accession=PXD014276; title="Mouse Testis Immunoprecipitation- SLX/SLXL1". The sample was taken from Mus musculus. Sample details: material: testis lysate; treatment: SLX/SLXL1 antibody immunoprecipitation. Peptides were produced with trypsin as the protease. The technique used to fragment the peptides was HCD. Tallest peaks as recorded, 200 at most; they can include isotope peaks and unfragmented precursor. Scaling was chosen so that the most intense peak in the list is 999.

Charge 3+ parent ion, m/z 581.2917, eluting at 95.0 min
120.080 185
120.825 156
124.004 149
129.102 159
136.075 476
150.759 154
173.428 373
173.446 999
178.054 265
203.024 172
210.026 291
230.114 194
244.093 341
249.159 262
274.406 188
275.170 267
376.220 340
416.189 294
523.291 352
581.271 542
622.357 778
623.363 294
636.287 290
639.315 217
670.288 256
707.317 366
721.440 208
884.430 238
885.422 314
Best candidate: YQC[Carbamidomethyl]ALAADQVVFTQK
P(correct): 90%
Elemental formula: C77H120N20O24S
Calculated mass: 1740.8505 Da
Share of listed intensity explained: 41%
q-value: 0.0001
From protein: Kinesin-like protein KIF27 (Kif27, Q7M6Z4)
Position in protein: 485-499
Species: Mus musculus
Measured neutral mass: 1740.853 Da
Order taken from the database: Y1-L5, A7-Q9, Q14-K15
Ion assignments:
m/z 275.17: y2
m/z 376.22: y3
m/z 523.29: y4
m/z 622.36: y5
m/z 721.44: y6
m/z 636.29: b5
m/z 707.32: b6
m/z 129.10: y1-H2O
m/z 120.08: Imm-F
m/z 136.08: Imm-Y
m/z 623.36: y5 13C